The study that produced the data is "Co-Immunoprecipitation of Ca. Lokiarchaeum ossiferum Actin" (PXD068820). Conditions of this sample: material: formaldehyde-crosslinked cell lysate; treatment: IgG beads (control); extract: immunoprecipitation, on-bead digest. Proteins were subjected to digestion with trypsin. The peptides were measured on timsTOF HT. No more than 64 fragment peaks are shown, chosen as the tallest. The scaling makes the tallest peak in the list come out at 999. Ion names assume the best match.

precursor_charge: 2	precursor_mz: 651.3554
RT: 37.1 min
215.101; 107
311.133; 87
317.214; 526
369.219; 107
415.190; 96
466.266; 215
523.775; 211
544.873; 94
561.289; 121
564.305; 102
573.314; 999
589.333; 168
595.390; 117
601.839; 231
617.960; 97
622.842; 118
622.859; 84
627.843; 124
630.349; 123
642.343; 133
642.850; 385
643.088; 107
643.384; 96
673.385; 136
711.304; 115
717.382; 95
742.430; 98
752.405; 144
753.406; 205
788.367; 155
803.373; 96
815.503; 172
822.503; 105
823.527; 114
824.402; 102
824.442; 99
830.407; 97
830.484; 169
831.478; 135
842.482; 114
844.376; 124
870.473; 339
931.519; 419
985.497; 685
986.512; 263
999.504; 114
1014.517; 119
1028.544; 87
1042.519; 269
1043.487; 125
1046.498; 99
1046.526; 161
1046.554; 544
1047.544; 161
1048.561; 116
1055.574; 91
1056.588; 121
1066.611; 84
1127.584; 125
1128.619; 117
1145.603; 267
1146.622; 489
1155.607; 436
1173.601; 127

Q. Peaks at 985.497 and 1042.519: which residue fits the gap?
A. The residue matching the gap of 57.022 is glycine (G), residue mass 57.021.

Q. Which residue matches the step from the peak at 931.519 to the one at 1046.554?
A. That is a gap of 115.035, so it matches aspartate (D) (residue mass 115.027).

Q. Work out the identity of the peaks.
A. {"y_3 +GLK": 317.214, "y_5 +ED": 561.289, "y_6 +R": 717.382, "y_7 +L": 830.484, "y_8 +T": 931.519, "y_8++": 466.266, "y_9 +D": 1046.554, "y_9++": 523.775, "y_10 +V": 1145.603, "y_10++": 573.314, "y_11++ +V": 622.842, "b_8": 870.473, "b_9 +D": 985.497, "b_10 +G": 1042.519, "b_11 +L": 1155.607, "y_9-H2O": 1028.544, "y_10-H2O": 1127.584, "y_10-H2O++": 564.305, "precursor-H2O++": 642.343, "precursor-NH3++": 642.850}

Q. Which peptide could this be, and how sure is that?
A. GVVDTLREDGLK (0.99)

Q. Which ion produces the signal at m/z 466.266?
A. The ion observed at m/z 466.266 is y_8++. It represents the last 8 residues (TLREDGLK), charge 2+.